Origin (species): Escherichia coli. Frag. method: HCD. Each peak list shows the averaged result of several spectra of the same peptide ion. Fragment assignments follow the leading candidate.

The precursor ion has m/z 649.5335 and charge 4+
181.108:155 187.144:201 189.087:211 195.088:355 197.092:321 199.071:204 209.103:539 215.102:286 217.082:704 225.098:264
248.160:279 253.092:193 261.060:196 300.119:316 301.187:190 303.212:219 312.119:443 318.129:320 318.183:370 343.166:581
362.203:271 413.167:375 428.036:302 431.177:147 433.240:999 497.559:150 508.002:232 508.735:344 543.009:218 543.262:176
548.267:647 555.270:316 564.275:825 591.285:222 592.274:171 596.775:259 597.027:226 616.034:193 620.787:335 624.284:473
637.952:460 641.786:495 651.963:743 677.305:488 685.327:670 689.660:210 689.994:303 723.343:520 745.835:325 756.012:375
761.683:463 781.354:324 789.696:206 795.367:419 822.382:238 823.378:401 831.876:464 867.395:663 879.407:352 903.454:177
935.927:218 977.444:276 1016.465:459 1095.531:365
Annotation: y2 +TK at 248.16, y4 +GG at 362.20, y5 +A at 433.24, y6 +D at 548.27, y7 +H at 685.33, y7++ at 343.17, y8 +H at 822.38, y9 +G at 879.41, y10 +H at 1016.47, y10++ at 508.74, y12++ +HE at 641.79, y13++ +A at 677.31, y14++ +H at 745.84, y14+++ at 497.56, y15++ +A at 781.35, y16++ +T at 831.88, y17++ +A at 867.40, y18++ +H at 935.93, y18+++ at 624.28, b2 +(ac)-AT at 215.10, b4 +DT at 431.18, y19-H3PO4++ at 977.44, b2-H2O at 197.09, b3-H2O at 312.12, b4-H2O at 413.17, internal HA-CO at 181.11, internal TD-CO at 189.09, internal HG at 195.09, internal TD-H2O at 199.07, internal HA at 209.10, internal TD at 217.08, internal HD-CO at 225.10, internal HD at 253.09, internal TDT-H2O at 300.12, internal TDT at 318.13
First choice: (ac)-ATDTLT(ph)HATAHAHEHGHHDAGGTK
Posterior probability: 0.80
Close rivals: (ac)-ATDT(ph)LTHATAHAHEHGHHDAGGTK - 0.10
These differ only in where the modification sits.
Protein: Cytochrome bo(3) ubiquinol oxidase subunit 3 (cyoC, P0ABJ3) | Position in protein: 2-25 | Protein's organism: Escherichia coli